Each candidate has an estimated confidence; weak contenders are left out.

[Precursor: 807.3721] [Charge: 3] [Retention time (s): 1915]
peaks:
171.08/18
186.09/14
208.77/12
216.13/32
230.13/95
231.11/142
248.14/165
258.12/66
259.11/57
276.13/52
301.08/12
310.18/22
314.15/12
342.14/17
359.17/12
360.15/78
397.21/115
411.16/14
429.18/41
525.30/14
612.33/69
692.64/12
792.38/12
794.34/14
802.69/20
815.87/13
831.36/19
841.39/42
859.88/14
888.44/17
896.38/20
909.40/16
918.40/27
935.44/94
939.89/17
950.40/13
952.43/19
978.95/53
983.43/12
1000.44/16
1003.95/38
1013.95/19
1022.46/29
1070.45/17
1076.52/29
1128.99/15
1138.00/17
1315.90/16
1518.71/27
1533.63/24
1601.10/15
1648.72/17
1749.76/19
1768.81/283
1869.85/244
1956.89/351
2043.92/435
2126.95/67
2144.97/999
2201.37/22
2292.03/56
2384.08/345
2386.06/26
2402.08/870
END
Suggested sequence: QFTSSTSYNRGDSTFESKSYK 99%
Theoretical neutral mass: 2419.0928 Da
Cleavages seen: 14 of 20
Species: Homo sapiens
Precursor neutral mass: 2419.094 Da
Interpreted peaks: {"216.13": "SK internal", "248.14": "a2", "258.12": "b2-H2O", "259.11": "b2-NH3", "276.13": "b2", "310.18": "y2", "359.17": "b3-H2O", "360.15": "b3-NH3", "397.21": "y3", "525.30": "y4", "612.33": "y5", "831.36": "b15-H2O 2+", "841.39": "y14 2+", "888.44": "y7", "935.44": "y16 2+", "939.89": "b17-NH3 2+", "978.95": "y17 2+", "1003.95": "b18-NH3 2+", "1013.95": "y18-NH3 2+", "1022.46": "y18 2+", "1076.52": "y9", "1128.99": "b20-NH3 2+", "1138.00": "y20-NH3 2+", "1518.71": "y13", "1768.81": "y15", "1869.85": "y16", "1956.89": "y17", "2043.92": "y18", "2126.95": "y19-H2O", "2144.97": "y19", "2292.03": "y20"}

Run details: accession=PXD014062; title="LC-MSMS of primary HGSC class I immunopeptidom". Organism of origin: Homo sapiens. The peptides were analyzed without enzymatic digestion. These spectra were measured on Q Exactive HF.